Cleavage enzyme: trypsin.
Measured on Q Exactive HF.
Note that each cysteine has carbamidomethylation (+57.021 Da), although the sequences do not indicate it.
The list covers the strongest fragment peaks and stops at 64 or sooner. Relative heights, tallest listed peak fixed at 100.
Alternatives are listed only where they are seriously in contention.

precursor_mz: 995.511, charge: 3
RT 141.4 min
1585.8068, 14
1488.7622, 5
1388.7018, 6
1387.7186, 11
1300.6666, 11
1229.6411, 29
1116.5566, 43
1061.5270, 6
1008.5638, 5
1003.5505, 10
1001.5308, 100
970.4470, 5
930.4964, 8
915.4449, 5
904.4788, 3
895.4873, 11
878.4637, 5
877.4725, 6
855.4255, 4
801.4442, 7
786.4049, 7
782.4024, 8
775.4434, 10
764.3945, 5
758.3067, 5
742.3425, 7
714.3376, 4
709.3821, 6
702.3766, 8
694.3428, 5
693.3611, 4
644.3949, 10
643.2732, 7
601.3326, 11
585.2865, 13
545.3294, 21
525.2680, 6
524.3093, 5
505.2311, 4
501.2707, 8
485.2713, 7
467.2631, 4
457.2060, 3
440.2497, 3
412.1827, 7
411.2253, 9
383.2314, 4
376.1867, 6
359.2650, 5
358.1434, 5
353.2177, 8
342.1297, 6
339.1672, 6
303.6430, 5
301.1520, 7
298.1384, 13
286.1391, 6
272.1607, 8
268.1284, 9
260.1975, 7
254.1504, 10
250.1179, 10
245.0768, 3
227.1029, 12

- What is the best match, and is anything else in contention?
  ALSVNPEAILFDEPTSALDPEMVGEVLK
Reliability: 0.99
Next best: none found

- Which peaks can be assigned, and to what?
  int(PE): 227.1029
int(DE): 245.0768
b3-H2O: 254.1504
y2: 260.1975
int(PTS-H2O): 268.1284
b3: 272.1607
int(PTS): 286.1391
int(PEA): 298.1384
int(SVN): 301.1520
int(DEP): 342.1297
b4-H2O: 353.2177
int(PEM): 358.1434
y3: 359.2650
int(LFD): 376.1867
int(PEAI): 411.2253
int(NPEA): 412.1827
b5-H2O: 467.2631
b5: 485.2713
y9²⁺: 501.2707
int(LFDE): 505.2311
int(PEAIL): 524.3093
y5: 545.3294
int(PTSALD): 585.2865
int(PEMVGE): 643.2732
y6: 644.3949
b7-H2O: 693.3611
b7-NH3: 694.3428
b8-H2O: 764.3945
y7: 775.4434
b8: 782.4024
b9-H2O: 877.4725
b9-NH3: 878.4637
b9: 895.4873
y8: 904.4788
y17²⁺: 915.4449
y9: 1001.5308
b10: 1008.5638
y10: 1116.5566
y11: 1229.6411
y12: 1300.6666
y13: 1387.7186
y14: 1488.7622
y15: 1585.8068

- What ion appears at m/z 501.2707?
  Peak at m/z 501.2707, assigned y9²⁺: the last 9 residues (PEMVGEVLK), charge 2+.